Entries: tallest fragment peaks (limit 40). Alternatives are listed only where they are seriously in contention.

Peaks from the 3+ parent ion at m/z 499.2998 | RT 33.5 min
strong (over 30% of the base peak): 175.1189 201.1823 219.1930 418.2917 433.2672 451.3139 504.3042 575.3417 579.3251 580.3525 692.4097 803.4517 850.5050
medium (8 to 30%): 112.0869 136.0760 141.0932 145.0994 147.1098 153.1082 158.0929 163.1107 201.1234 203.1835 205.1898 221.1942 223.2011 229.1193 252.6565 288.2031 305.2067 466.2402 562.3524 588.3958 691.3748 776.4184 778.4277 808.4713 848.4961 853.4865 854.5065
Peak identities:
- 433.27: b1
- 451.31: y1
- 504.30: b2
- 562.35: y2-H2O
- 575.34: b3
- 580.35: y2
- 803.45: b5
- 808.47: y4
Proposed sequence: [+304.2054]-QAALDLEK[+304.2054] [very strong]
Modified residues: an iTRAQ 8-plex tag on the N-terminus and an iTRAQ 8-plex tag on K8 | Elemental formula: C52[13C]14H114N16[15N]2O20 | Calculated mass: 1494.8867 Da | Bonds covered: 7 of 7 | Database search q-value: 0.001

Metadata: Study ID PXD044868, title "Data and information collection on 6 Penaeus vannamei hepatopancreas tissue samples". The origin of the sample is Penaeus vannamei. Sample conditions: material: hepatopancreas; treatment: white spot syndrome virus infection; time: 12 h post infection. Peptides were generated by digestion with trypsin. Spectra were acquired on Q Exactive HF.